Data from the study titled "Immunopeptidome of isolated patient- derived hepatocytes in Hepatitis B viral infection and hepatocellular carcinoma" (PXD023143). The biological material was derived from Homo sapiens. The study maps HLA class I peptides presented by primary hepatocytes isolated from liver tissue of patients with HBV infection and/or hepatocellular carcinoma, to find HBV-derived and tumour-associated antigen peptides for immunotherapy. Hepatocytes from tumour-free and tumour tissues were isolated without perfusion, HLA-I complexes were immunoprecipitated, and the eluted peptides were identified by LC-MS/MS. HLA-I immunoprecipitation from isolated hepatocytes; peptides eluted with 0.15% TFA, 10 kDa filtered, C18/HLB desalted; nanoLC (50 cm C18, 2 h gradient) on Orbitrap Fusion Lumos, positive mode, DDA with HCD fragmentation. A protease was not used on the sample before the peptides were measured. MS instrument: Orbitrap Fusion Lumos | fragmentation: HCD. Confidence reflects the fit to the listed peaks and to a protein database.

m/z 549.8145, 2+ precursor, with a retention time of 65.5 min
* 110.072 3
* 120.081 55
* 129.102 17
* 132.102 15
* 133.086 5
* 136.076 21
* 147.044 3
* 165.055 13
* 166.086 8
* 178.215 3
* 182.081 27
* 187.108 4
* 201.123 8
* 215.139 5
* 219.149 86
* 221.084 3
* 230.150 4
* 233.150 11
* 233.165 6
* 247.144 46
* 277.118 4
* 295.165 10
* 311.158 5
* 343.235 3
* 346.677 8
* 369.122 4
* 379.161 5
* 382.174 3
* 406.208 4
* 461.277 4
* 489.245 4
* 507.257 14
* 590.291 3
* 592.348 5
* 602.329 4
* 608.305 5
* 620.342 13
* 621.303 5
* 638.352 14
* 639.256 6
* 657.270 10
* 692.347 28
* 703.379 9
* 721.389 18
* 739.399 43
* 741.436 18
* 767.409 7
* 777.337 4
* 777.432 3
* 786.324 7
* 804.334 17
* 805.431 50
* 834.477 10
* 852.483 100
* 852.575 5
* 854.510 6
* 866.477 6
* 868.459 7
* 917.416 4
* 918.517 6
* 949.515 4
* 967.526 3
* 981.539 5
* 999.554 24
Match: VFLTKGGYTL
Posterior probability: 0.99
Modifications: none | Calculated monoisotopic mass: 1097.6121 Da | Precursor error: +2.1 ppm | Explained intensity: 58% | Species: Homo sapiens | Measured neutral mass: 1097.614 Da
Fragment ions:
120.08 imm(F)
132.10 y1
136.08 imm(Y)
215.14 y2-18
219.15 a2
230.15 int(TK)
233.15 y2
247.14 b2
343.24 int(LTK)
379.16 int(GGYT)
406.21 int(KGGY)
461.28 b4
620.34 y6-18
638.35 y6
721.39 y7-18
739.40 y7
834.48 y8-18
852.48 y8
866.48 b8
949.52 b9-18
967.53 b9
981.54 y9-18
999.55 y9